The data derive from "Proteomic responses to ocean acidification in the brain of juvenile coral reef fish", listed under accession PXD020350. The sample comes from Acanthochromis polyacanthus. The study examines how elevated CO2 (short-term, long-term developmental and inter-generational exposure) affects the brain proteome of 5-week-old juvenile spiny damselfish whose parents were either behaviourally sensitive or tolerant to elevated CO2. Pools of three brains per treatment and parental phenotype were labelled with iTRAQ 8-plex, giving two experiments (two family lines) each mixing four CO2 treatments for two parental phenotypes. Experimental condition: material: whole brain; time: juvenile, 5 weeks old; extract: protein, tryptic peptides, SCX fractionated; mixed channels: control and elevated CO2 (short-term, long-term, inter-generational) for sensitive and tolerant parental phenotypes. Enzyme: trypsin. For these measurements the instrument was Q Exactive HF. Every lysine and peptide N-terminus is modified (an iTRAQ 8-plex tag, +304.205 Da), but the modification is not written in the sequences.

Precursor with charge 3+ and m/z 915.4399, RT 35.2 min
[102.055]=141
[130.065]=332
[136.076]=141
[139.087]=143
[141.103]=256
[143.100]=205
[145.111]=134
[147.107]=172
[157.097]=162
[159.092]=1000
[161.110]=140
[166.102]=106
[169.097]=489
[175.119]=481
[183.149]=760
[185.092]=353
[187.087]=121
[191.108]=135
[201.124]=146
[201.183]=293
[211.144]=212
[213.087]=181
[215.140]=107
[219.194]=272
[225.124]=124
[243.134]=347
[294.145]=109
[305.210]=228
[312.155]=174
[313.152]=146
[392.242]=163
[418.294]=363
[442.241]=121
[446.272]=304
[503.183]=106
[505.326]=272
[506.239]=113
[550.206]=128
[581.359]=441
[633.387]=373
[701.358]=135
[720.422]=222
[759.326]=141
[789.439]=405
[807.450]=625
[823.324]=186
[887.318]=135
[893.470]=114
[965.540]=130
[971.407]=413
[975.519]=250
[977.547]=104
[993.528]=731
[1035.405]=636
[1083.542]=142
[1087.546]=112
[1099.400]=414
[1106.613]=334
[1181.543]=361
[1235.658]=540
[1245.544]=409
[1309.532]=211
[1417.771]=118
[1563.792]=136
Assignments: 159.092 [W immonium] | 993.528 [b(6)] | 1035.405 [y(9)-CH4SO] | 807.450 [b(5)] | 1235.658 [b(8)] | 175.119 [y(1)] | 1099.400 [y(9)] | 1245.544 [y(11)-CH4SO] | 789.439 [b(5)-H2O] | 633.387 [b(3)] | 1106.613 [b(7)] | 505.326 [b(2)] | 975.519 [b(6)-H2O] | 305.210 [tag ion] | 720.422 [b(4)] | 1309.532 [y(11)] | 823.324 [y(7)-CH4SO] | 392.242 [b(1)] | 102.055 [E immonium] | 887.318 [y(7)] | 965.540 [a(6)] | 550.206 [y(9)++] | 1417.771 [b(10)-H2O] | 506.239 [y(4)-CH4SO]
Suggested sequence: SIQSSWIELSPIPDSDDM[Oxidation]TM[Oxidation]R, probability 0.99
Molecular formula: C109[13C]7H186N29[15N]O42S2; Theoretical neutral mass: 2743.2988 Da; Share of listed intensity explained: 49%; Order not fixed by the main ion series: L9-S10, P11-I12, P13-D14, S15-M20